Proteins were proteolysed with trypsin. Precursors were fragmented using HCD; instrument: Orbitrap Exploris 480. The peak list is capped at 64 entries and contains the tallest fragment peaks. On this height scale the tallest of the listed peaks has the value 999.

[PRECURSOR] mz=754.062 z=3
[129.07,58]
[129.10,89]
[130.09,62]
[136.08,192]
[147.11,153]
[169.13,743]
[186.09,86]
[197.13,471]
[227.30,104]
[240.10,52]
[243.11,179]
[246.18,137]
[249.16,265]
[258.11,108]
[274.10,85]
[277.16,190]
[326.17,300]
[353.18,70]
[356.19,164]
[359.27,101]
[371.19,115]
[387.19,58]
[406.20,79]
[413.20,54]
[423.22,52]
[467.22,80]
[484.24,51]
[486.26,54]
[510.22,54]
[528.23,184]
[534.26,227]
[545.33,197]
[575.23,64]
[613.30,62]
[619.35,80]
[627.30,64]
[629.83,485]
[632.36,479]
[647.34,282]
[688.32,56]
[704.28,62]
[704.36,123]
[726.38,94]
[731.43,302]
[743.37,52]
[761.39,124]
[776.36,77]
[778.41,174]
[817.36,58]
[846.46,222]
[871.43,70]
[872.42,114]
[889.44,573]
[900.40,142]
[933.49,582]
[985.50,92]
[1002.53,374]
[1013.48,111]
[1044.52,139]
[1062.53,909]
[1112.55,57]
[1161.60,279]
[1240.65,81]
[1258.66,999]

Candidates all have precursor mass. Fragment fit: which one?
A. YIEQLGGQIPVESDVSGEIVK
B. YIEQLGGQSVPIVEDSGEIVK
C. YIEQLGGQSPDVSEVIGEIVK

YIEQLGGQIPVESDVSGEIVK, labeled A.

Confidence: confident
Fragment ions:
| m/z | ion |
|---|---|
| 129.10 | y1-H2O+ |
| 130.09 | y1-NH3+ |
| 136.08 | immonium Y |
| 147.11 | y1+ |
| 169.13 | PV-CO internal |
| 186.09 | GQ internal |
| 197.13 | PV internal |
| 240.10 | EQ-H2O internal |
| 243.11 | GGQ internal |
| 246.18 | y2+ |
| 249.16 | a2+ |
| 258.11 | EQ internal |
| 274.10 | SGE internal |
| 277.16 | b2+ |
| 326.17 | PVE internal |
| 353.18 | IEQ-H2O internal |
| 356.19 | QLGG internal |
| 359.27 | y3+ |
| 371.19 | IEQ internal |
| 387.19 | SGEI internal |
| 406.20 | b3+ |
| 413.20 | PVES internal |
| 528.23 | PVESD internal |
| 534.26 | b4+ |
| 545.33 | y5+ |
| 619.35 | a5+ |
| 627.30 | PVESDV internal |
| 629.83 | y12++ |
| 632.36 | y6+ |
| 647.34 | b5+ |
| 704.36 | b6+ |
| 731.43 | y7+ |
| 743.37 | b7-H2O+ |
| 761.39 | b7+ |
| 846.46 | y8+ |
| 871.43 | b8-H2O+ |
| 872.42 | b8-NH3+ |
| 889.44 | b8+ |
| 933.49 | y9+ |
| 985.50 | b9-NH3+ |
| 1002.53 | b9+ |
| 1044.52 | y10-H2O+ |
| 1062.53 | y10+ |
| 1161.60 | y11+ |
| 1240.65 | y12-H2O+ |
| 1258.66 | y12+ |